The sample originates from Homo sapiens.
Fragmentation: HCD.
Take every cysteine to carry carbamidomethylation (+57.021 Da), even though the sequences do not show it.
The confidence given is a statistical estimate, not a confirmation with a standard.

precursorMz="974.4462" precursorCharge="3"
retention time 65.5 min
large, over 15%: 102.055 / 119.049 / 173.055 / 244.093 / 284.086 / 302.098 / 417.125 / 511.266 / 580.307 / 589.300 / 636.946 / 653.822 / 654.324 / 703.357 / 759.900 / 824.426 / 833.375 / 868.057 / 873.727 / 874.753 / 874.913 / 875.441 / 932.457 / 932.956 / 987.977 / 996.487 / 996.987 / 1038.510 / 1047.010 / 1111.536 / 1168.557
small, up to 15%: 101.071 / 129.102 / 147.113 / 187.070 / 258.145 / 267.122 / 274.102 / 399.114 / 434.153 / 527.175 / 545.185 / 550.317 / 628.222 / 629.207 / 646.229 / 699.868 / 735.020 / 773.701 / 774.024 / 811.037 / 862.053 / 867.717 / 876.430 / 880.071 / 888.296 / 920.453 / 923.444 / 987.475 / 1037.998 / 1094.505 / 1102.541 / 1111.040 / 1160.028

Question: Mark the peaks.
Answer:
* 147.113 = y1+ +K
* 580.307 = y5+
* 920.453 = y9+
* 589.300 = y11++ +TR
* 653.822 = y12++ +E
* 703.357 = y13++ +V
* 759.900 = y14++ +L
* 824.426 = y15++ +E
* 932.457 = y17++ +DT
* 996.487 = y18++ +Q
* 1047.010 = y19++ +T
* 1111.040 = y20++ +Q
* 1168.557 = y21++ +D
* 129.102 = y1-H2O+
* 258.145 = y2-NH3+
* 923.444 = y17-H2O++
* 987.475 = y18-H2O++
* 987.977 = y18-NH3++
* 1037.998 = y19-H2O++
* 101.071 = a1+
* 244.093 = internal AGD
* 274.102 = internal DGT
* 284.086 = internal DGE-H2O
* 302.098 = internal DGE
* 417.125 = internal DGED
* 102.055 = immonium E
* 654.324 = y12++ isotope
* 932.956 = y17++ isotope
* 996.987 = y18++ isotope
* 1111.536 = y20++ isotope

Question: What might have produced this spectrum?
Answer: QRDGEDQTQDTELVETRPAGDGTFQK
Confidence in the match: 90%
Runners-up: none close

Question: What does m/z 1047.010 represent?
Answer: The signal at m/z 1047.010 is annotated y19++: the last 19 residues (TQDTELVETRPAGDGTFQK), charge 2+.